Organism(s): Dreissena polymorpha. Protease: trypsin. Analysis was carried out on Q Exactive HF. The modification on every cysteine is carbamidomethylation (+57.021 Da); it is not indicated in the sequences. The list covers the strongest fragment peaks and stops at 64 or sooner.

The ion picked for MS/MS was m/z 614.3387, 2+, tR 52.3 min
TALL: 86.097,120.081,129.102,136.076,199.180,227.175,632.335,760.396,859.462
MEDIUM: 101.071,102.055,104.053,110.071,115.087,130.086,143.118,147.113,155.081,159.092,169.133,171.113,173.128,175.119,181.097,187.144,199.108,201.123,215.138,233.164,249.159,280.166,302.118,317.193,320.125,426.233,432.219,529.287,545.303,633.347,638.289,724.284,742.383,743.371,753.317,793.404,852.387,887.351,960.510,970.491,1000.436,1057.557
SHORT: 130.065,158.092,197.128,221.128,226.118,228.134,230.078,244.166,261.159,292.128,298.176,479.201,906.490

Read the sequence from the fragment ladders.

The 2+ precursor at m/z 614.3387 corresponds to a neutral mass of 1226.663 Da.

Here is the y series, read from the C-terminus and starting from water plus a proton (19.018):
y1 175.119: +156.101 = R
y3 317.193: +142.074 = a gap consistent with A + A
y4 432.219: +115.026 = D
y5 545.303: +113.084 = L/I
y6 632.335: +87.032 = S
y7 760.396: +128.061 = Q
y8 859.462: +99.066 = V
y9 960.510: +101.048 = T
y10 1057.557: +97.047 = P
Final y -> MH+: 170.11 = possibly A + V, or G + L/I (order not shown)

From these steps alone: <gap 170.11>PTVQSLD<gap 142.074>R. L stands for leucine or isoleucine, which have the same mass.

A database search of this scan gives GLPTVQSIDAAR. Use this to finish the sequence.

170.11 = GL (calculated 170.106)
142.074 = AA (calculated 142.074)
Its calculated mass is 1226.662 Da, and the precursor gives 1226.663.

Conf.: 0.99
Peak assignments:
* 175.12 = y1
* 317.19 = y3
* 432.22 = y4
* 545.30 = y5
* 632.34 = y6
* 760.40 = y7
* 859.46 = y8
* 960.51 = y9
* 1057.56 = y10
* 529.29 = y10++
* 171.11 = b2
* 158.09 = y1-NH3
* 742.38 = y7-H2O
* 743.37 = y7-NH3
* 143.12 = a2
* 173.13 = TV-CO internal
* 181.10 = PT-H2O internal
* 199.11 = PT internal
* 201.12 = TV internal
* 228.13 = VQ internal
* 280.17 = PTV-H2O internal
* 298.18 = PTV internal
* 426.23 = PTVQ internal
* 86.10 = Imm-L/I
* 101.07 = Imm-Q